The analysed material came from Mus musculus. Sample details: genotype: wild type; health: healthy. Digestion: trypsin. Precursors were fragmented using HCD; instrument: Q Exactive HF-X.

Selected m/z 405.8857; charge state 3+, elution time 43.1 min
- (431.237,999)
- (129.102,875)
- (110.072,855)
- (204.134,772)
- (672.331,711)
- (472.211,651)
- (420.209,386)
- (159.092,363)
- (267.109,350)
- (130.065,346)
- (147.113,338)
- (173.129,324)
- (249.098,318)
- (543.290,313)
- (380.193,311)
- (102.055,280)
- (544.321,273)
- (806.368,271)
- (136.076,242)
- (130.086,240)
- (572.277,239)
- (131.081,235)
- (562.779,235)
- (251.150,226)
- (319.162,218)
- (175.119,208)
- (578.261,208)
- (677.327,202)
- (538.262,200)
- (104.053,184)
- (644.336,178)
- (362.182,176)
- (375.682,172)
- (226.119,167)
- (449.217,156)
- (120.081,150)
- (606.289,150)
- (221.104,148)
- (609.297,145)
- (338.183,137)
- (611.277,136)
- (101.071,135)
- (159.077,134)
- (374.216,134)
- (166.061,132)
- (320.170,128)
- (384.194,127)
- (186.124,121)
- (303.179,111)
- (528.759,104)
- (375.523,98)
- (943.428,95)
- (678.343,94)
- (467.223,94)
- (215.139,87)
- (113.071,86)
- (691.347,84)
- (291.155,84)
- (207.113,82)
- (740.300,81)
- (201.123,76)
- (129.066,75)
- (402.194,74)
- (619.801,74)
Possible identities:
- SRLDAELGAQR - very high, 99%
Mods: none | Precursor error: -1.2 ppm | Matched intensity: 22% | Backbone bonds with an ion: 6 of 10 | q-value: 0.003 | Measured neutral mass: 1214.635 Da
Fragment matches:
* 175.12 = y1
* 303.18 = y2
* 374.22 = y3
* 431.24 = y4
* 544.32 = y5
* 543.29 = b5
* 672.33 = b6
* 644.34 = a6
* 101.07 = immonium Q
* 102.06 = immonium E